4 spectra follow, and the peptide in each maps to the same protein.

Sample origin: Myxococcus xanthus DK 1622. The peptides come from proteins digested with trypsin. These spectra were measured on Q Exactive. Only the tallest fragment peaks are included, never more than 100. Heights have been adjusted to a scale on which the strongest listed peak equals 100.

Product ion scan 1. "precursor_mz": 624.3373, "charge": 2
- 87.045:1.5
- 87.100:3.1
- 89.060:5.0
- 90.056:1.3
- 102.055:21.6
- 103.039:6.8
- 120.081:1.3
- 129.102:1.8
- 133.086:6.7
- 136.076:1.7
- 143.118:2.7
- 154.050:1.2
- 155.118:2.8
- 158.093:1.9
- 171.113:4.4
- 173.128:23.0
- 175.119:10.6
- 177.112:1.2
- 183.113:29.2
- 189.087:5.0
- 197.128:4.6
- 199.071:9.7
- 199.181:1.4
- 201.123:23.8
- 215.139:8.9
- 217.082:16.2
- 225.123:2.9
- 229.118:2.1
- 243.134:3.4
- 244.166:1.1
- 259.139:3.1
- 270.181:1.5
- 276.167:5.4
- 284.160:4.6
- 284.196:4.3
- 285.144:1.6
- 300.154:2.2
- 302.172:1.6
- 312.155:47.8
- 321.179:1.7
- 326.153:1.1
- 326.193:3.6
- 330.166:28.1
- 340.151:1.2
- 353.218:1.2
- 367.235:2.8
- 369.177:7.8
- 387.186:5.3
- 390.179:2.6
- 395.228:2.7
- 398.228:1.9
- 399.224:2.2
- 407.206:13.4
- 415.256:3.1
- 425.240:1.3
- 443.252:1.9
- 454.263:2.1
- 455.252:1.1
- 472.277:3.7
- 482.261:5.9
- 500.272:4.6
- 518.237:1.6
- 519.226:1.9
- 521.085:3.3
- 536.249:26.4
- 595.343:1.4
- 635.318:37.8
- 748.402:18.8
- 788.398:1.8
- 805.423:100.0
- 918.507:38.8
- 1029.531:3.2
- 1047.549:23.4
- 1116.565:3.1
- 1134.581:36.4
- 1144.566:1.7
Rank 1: ISELGLVEMTR
Probability: 0.99
Fragment ions:
102.055: Imm-E
143.118: internal LG-CO
158.093: y_1-NH3
171.113: internal LG
173.128: a_2
175.119: y_1
183.113: b_2-H2O
189.087: internal SE-CO
199.071: internal SE-H2O
201.123: b_2
215.139: internal EL-CO
217.082: internal SE
225.123: internal EL-H2O
229.118: internal VE
243.134: internal EL
259.139: y_2-NH3
270.181: internal GLV
276.167: y_2
284.196: internal LGL
300.154: internal ELG
302.172: a_3
312.155: b_3-H2O
330.166: b_3
387.186: internal SELG
390.179: y_3-NH3
399.224: internal GLVE
407.206: y_3
415.256: a_4
425.240: b_4-H2O
443.252: b_4
472.277: a_5
482.261: b_5-H2O
500.272: b_5
518.237: y_4-H2O
519.226: y_4-NH3
536.249: y_4
595.343: b_6-H2O
635.318: y_5
748.402: y_6
788.398: y_7-NH3
805.423: y_7
918.507: y_8
1029.531: y_9-H2O
1047.549: y_9
1116.565: y_10-H2O
1134.581: y_10

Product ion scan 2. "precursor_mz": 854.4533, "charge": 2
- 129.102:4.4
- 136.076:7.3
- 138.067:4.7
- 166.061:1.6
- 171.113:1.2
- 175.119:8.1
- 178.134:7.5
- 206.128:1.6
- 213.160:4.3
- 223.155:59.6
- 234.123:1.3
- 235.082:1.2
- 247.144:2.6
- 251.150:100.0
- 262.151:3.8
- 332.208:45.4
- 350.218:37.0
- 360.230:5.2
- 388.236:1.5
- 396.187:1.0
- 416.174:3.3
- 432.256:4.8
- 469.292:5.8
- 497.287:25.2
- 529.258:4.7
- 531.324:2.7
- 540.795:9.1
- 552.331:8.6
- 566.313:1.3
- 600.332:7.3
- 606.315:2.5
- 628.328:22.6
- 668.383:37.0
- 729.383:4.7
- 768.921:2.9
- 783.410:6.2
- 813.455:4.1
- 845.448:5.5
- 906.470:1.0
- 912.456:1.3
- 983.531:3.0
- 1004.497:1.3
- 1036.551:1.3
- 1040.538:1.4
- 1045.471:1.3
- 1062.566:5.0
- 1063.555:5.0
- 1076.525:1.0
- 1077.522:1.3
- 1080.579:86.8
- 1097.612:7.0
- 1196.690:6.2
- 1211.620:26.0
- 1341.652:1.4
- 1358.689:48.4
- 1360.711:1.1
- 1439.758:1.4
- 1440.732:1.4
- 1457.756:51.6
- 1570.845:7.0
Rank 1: HLVFMPTVDHVGISR
Probability: 0.99
Fragment ions:
171.113: internal GI
175.119: y_1
213.160: internal LV
223.155: a_2
247.144: internal VF
251.150: b_2
262.151: y_2
332.208: b_3-H2O
350.218: b_3
360.230: internal LVF
432.256: y_4
469.292: a_4
497.287: b_4
531.324: y_5
540.795: y_10^2
600.332: a_5
606.315: y_11^2
628.328: b_5
668.383: y_6
729.383: y_13^2
783.410: y_7
845.448: parent-H2O^2
983.531: y_9
1062.566: y_10-H2O
1063.555: y_10-NH3
1080.579: y_10
1211.620: y_11
1341.652: y_12-NH3
1358.689: y_12
1439.758: y_13-H2O
1440.732: y_13-NH3
1457.756: y_13
1570.845: y_14

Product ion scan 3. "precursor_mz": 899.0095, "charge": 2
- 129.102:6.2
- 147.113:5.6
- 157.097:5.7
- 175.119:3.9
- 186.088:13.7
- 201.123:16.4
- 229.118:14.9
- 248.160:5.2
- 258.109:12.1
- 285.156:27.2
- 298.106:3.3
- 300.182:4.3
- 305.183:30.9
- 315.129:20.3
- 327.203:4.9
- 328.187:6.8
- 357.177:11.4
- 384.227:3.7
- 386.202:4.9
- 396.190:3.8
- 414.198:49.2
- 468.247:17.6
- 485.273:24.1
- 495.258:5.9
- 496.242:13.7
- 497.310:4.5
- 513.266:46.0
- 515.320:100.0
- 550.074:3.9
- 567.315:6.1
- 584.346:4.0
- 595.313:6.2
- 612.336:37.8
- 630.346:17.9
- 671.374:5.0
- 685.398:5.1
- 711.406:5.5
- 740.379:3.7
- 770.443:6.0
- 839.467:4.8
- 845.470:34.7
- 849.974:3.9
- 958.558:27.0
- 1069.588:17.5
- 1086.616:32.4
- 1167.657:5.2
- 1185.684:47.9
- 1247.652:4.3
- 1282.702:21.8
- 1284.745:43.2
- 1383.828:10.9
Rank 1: VGQEVVVQISKDPIGTK
Probability: 0.99
Fragment ions:
129.102: a_2
147.113: y_1
157.097: b_2
186.088: internal GQ
201.123: internal IS
229.118: internal EV
248.160: y_2
258.109: internal QE
285.156: b_3
305.183: y_3
315.129: internal GQE
327.203: internal VVQ
328.187: internal EVV
357.177: internal QEV
386.202: a_4
396.190: b_4-H2O
414.198: b_4
485.273: a_5
495.258: b_5-H2O
496.242: b_5-NH3
497.310: y_5-H2O
513.266: b_5
515.320: y_5
584.346: b_11^2
595.313: b_6-NH3
612.336: b_6
630.346: y_6
711.406: b_7
839.467: b_8
845.470: y_8
958.558: y_9
1069.588: y_10-NH3
1086.616: y_10
1185.684: y_11
1282.702: b_12
1284.745: y_12
1383.828: y_13

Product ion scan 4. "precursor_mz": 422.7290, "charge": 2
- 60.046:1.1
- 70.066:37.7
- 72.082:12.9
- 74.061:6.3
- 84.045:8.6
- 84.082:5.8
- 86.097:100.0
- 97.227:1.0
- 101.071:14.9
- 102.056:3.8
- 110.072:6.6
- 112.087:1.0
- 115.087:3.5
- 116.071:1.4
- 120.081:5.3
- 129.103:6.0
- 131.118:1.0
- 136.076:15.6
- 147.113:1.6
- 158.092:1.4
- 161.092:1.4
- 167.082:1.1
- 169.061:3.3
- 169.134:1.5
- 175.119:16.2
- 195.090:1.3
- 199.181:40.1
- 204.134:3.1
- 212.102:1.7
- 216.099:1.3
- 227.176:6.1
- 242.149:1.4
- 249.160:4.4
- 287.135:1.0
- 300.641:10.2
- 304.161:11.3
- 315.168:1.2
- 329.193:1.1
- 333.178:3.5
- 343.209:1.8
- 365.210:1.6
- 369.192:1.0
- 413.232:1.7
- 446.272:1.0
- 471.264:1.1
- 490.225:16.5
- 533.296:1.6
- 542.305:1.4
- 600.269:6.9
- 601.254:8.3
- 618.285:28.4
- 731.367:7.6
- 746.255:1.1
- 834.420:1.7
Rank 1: LLQGEER
Probability: 0.99
Fragment ions:
84.045: Imm-E-H2O
86.097: Imm-L/I
101.071: Imm-Q
102.056: Imm-E
112.087: Imm-R-NH3
158.092: y_1-NH3
175.119: y_1
199.181: a_2
227.176: b_2
242.149: internal LQ
287.135: y_2-NH3
300.641: y_5-H2O^2
304.161: y_2
490.225: y_4
600.269: y_5-H2O
601.254: y_5-NH3
618.285: y_5
731.367: y_6

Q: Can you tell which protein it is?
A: Ribonuclease, Rne/Rng family (MXAN_5640, Q1D0P4).

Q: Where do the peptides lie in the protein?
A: VGQEVVVQISKDPIGTK (365-381), HLVFMPTVDHVGISR (395-409), ISELGLVEMTR (646-656), LLQGEER (717-723).

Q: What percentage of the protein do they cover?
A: 5% (50 of 936 residues).